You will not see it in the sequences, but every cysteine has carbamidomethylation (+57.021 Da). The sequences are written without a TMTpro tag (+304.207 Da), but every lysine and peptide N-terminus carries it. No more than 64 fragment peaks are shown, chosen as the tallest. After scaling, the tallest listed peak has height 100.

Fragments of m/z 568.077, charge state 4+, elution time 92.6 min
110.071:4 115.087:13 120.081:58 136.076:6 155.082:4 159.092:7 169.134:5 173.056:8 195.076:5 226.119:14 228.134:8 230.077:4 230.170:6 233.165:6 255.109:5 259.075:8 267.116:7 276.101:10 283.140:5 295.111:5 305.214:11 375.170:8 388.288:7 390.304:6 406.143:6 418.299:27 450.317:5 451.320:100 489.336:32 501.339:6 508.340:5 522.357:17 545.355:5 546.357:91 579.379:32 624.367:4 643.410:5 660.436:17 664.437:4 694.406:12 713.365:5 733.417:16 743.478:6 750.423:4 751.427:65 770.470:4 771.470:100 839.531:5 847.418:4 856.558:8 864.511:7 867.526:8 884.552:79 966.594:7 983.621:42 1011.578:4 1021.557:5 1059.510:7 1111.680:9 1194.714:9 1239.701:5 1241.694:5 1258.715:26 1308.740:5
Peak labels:
451.32 → y1+ +K
522.36 → y2+ +A
579.38 → y3+ +G
694.41 → y4+ +D
751.43 → y5+ +G
864.51 → y6+ +I
1011.58 → y7+ +F
418.30 → b1+ +L
489.34 → b2+ +A
546.36 → b3+ +G
643.41 → b4+ +P
771.47 → b5+ +Q
884.55 → b6+ +L
983.62 → b7+ +V
1111.68 → b8+ +Q
1258.72 → b9+ +M[Oxidation]
733.42 → y5-H2O+
867.53 → b6-NH3+
966.59 → b7-NH3+
1194.71 → b9-CH4SO+
1241.69 → b9-NH3+
390.30 → a1+
743.48 → a5+
856.56 → a6+
155.08 → int GP
173.06 → int GD
226.12 → int PQ
228.13 → int VQ
230.08 → int GDG
267.12 → int M[Oxidation]F-CO
276.10 → int QM[Oxidation]
283.14 → int GPQ
295.11 → int M[Oxidation]F
375.17 → int VQM[Oxidation]
713.37 → int PQLVQM[Oxidation]
120.08 → imm F
305.21 → intact tag
Peptide call: LAGPQLVQM[Oxidation]FIGDGAK [0.99]
Cleavages seen: 15 of 15
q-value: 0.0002
Protein: 26S proteasome regulatory subunit 6A (Psmc3, Q63569)
Location: 251-266
Protein's organism: Rattus norvegicus
Measured neutral mass: 2268.279 Da

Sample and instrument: The origin of the sample is Rattus norvegicus. Sample conditions: material: hippocampus; time: young adult (8 weeks old at start); tmt mix: ethanol gavage and water gavage rats; fraction: 16. Proteins were proteolysed with trypsin. Measured on Q Exactive HF.